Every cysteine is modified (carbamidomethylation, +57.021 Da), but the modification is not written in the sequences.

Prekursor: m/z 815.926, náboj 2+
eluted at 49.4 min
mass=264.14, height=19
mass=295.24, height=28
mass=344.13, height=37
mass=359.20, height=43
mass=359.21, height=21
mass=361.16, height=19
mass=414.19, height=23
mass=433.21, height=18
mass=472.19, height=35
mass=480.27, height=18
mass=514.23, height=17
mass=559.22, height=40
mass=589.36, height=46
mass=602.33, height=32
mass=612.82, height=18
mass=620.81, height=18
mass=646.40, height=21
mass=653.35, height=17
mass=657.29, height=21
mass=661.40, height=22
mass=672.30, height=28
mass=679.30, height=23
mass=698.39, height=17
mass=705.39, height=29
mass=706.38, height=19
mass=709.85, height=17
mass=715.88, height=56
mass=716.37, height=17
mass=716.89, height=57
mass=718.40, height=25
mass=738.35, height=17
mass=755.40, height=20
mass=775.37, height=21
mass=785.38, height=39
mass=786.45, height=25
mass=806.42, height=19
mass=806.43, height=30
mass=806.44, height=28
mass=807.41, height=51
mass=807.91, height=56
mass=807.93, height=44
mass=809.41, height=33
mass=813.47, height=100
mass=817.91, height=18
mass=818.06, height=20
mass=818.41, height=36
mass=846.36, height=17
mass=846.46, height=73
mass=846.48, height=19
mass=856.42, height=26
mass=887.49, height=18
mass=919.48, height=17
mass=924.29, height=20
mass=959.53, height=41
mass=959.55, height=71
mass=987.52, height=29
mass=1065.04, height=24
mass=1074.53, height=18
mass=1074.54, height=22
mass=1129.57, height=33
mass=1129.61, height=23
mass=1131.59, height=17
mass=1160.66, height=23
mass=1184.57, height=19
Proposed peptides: {"PMDQSLLQEELLSK": "99%"}
Elemental formula: C70H119N17O25S
Explained intensity: 28%
Backbone bonds with an ion: 7 of 13
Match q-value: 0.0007
Source protein: Uncharacterized protein (NEF87_004051, A0ABY6HWK5)
Residues: 253-266
Taxon: Candidatus Lokiarchaeum
Measured neutral mass: 1629.837 Da
Residues whose order the peaks leave open: P1-D3, E10-K14
Peaks accounted for: 589.36 y5 | 718.40 y6 | 846.46 y7 | 959.55 y8 | 480.27 y8 2+ | 344.13 b3 | 472.19 b4 | 559.22 b5 | 672.30 b6 | 785.38 b7 | 807.41 precursor-NH3 2+ | 807.91 precursor-NH3 2+ iso1

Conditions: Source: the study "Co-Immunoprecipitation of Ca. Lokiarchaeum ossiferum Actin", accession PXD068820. The analysed material came from Candidatus Lokiarchaeum ossiferum. Conditions of this sample: material: formaldehyde-crosslinked cell lysate; treatment: anti-Lokiactin antibody pull-down; extract: immunoprecipitation, on-bead digest. The sample was digested using trypsin. Instrument | timsTOF HT.